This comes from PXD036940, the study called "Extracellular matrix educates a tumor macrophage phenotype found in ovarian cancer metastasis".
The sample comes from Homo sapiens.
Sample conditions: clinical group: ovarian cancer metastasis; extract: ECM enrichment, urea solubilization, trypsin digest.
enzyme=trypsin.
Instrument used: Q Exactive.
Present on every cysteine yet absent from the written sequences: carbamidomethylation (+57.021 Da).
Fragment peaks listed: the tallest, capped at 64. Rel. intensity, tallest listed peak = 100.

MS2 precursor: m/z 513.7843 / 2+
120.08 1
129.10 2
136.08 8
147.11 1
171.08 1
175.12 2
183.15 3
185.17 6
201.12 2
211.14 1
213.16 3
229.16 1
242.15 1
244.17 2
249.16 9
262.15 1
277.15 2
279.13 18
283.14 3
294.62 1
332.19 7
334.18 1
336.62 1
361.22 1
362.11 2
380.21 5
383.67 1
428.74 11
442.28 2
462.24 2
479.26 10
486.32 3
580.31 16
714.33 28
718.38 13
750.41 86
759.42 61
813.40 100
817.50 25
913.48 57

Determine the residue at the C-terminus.
K, lysine.

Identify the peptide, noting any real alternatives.
IYGLTFGQK, 99%

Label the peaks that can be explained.
147.11 -> y1, 332.19 -> y3, 479.26 -> y4, 580.31 -> y5, 750.41 -> y7, 913.48 -> y8, 277.15 -> b2, 334.18 -> b3, 129.10 -> y1-H2O, 462.24 -> y4-NH3, 249.16 -> a2, 120.08 -> F immonium, 136.08 -> Y immonium

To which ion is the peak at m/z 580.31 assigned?
The peak at m/z 580.31 belongs to y5, i.e. the last 5 residues (TFGQK), charge 1+.

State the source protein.
Podocan (PODN, Q7Z5L7), residues 182 to 190.

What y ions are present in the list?
y1, y3, y4, y5, y7 and y8.